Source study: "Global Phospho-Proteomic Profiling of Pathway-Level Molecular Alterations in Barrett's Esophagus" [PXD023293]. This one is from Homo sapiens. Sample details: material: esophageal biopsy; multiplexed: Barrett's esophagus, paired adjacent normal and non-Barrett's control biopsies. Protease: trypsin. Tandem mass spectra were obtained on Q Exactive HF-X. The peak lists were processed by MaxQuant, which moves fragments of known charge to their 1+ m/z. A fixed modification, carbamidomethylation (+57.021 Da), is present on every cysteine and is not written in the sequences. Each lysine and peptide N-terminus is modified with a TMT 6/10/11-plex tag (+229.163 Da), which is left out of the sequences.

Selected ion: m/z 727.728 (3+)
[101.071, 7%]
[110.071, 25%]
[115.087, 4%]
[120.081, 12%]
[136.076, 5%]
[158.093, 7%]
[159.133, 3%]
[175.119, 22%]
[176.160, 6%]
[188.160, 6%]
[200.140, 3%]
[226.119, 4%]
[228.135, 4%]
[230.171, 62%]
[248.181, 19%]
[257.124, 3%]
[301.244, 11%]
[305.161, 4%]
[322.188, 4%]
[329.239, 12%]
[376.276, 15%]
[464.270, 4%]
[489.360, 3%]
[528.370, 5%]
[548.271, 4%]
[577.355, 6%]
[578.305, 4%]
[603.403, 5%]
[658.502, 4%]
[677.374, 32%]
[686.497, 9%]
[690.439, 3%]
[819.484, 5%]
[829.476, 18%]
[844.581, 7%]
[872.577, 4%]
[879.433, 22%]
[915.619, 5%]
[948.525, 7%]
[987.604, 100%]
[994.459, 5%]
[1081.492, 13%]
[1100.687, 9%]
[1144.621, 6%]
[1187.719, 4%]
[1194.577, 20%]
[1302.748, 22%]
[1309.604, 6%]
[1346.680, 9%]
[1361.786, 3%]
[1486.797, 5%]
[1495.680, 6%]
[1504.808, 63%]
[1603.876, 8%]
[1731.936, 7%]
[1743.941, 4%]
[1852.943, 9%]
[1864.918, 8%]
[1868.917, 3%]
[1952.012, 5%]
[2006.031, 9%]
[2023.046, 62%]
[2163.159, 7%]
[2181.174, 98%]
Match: VKWDISDSDVQQFR
How sure: confident, 99%
PTMs: only the fixed ones; Explained intensity: 69%; Backbone bonds with an ion: 12 of 13; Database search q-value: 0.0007; Protein: Collagen alpha-1(XIV) chain (COL14A1, Q05707); Protein's organism: Homo sapiens; Order taken from the database: S8-D9
Ions assigned: 101.071 (immonium Q); 120.081 (immonium F); 158.093 (y1-NH3); 175.119 (y1); 200.140 (int VQ-CO); 228.135 (int VQ); 230.171 (whole tag); 257.124 (int QQ); 301.244 (a1); 305.161 (y2-NH3); 322.188 (y2); 329.239 (b1); 578.305 (y4); 658.502 (a2); 677.374 (y5); 686.497 (b2); 844.581 (a3); 872.577 (b3); 879.433 (y7); 987.604 (b4); 994.459 (y8); 1081.492 (y9); 1100.687 (b5); 1187.719 (b6); 1194.577 (y10); 1302.748 (b7); 1309.604 (y11); 1486.797 (b9-H2O); 1495.680 (y12); 1504.808 (b9); 1603.876 (b10); 1731.936 (b11); 1852.943 (y13); 2181.174 (p)